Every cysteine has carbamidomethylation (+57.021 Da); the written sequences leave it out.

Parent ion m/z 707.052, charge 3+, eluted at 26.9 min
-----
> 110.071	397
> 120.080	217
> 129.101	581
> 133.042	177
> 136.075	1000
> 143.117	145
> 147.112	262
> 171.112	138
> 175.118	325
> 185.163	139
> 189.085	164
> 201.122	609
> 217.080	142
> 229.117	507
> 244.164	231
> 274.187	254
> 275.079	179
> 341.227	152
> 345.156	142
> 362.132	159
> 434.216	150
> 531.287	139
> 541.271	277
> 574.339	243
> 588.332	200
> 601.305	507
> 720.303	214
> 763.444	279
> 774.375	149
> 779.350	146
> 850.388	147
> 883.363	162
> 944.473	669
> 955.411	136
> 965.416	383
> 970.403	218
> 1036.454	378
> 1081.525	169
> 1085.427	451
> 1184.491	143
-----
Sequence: ALRPLPDKFHGLQDQEVR - 0.90
Modifications: none; Formula: C94H151N29O27; Calculated monoisotopic mass: 2118.1334 Da; Share of listed intensity explained: 29%; Bond coverage: 8 of 17; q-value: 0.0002
Annotation:
-----
> 110.071	397 <immonium H>
> 120.080	217 <immonium F>
> 129.101	581 <unknown>
> 133.042	177 <unknown>
> 136.075	1000 <unknown>
> 143.117	145 <unknown>
> 147.112	262 <unknown>
> 171.112	138 <unknown>
> 175.118	325 <y1>
> 185.163	139 <unknown>
> 189.085	164 <unknown>
> 201.122	609 <unknown>
> 217.080	142 <unknown>
> 229.117	507 <unknown>
> 244.164	231 <unknown>
> 274.187	254 <y2>
> 275.079	179 <unknown>
> 341.227	152 <b3>
> 345.156	142 <unknown>
> 362.132	159 <unknown>
> 434.216	150 <unknown>
> 531.287	139 <y4>
> 541.271	277 <y9^2+>
> 574.339	243 <unknown>
> 588.332	200 <b10^2+>
> 601.305	507 <unknown>
> 720.303	214 <unknown>
> 763.444	279 <b7>
> 774.375	149 <y6>
> 779.350	146 <unknown>
> 850.388	147 <unknown>
> 883.363	162 <unknown>
> 944.473	669 <y8>
> 955.411	136 <unknown>
> 965.416	383 <unknown>
> 970.403	218 <unknown>
> 1036.454	378 <unknown>
> 1081.525	169 <y9>
> 1085.427	451 <unknown>
> 1184.491	143 <unknown>
-----

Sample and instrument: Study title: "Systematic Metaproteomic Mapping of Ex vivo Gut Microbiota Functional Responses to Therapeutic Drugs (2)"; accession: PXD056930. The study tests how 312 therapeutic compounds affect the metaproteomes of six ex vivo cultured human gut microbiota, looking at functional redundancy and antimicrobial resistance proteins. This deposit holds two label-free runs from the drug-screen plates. The sample: organism: human gut metagenome; material: feces (ex vivo cultured gut microbiota). Proteins were cut into peptides with trypsin. Spectra were recorded on Orbitrap Exploris 480 using HCD fragmentation.